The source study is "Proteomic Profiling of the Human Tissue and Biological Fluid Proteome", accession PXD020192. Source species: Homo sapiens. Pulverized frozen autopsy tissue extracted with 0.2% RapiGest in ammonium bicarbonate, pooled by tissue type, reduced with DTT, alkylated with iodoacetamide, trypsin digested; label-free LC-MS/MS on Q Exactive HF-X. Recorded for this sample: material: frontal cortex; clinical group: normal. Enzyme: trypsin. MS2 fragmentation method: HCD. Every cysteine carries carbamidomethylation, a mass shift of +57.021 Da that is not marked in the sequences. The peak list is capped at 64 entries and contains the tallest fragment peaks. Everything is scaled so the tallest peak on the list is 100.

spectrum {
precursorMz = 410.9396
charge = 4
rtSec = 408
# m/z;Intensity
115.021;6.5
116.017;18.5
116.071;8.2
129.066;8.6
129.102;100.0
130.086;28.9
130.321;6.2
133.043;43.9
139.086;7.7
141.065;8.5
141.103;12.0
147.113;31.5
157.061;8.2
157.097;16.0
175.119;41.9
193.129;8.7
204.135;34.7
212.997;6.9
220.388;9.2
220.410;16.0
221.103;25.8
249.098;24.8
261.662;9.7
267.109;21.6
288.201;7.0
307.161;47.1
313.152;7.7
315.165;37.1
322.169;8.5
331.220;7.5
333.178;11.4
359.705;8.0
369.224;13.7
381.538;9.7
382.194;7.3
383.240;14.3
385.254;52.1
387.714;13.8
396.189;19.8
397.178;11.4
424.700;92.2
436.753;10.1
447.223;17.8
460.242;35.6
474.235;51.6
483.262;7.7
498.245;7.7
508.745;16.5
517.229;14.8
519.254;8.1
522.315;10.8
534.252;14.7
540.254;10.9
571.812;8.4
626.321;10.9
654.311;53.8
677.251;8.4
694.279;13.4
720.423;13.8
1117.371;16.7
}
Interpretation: RICSHHGVCSNEGK, 99%
Chemical formula: C64H105N25O22S2
Monoisotopic mass: 1639.7307 Da
Mass error: -0.9 ppm
Intensity explained: 50%
Bonds covered: 9 of 13
Taxon: Homo sapiens
Residues whose order the peaks leave open: R1-H5
Peak identities: 147.11 (y1), 204.14 (y2), 333.18 (y3), 447.22 (y4), 534.25 (y5), 694.28 (y6), 397.18 (y7(2+)), 654.31 (b5), 396.19 (b6(2+)), 424.70 (b7(2+)), 474.24 (b8(2+)), 129.10 (y1-H2O), 130.09 (y1-NH3), 315.17 (y3-H2O), 517.23 (y5-NH3), 677.25 (y6-NH3), 626.32 (a5), 133.04 (imm. C(cam))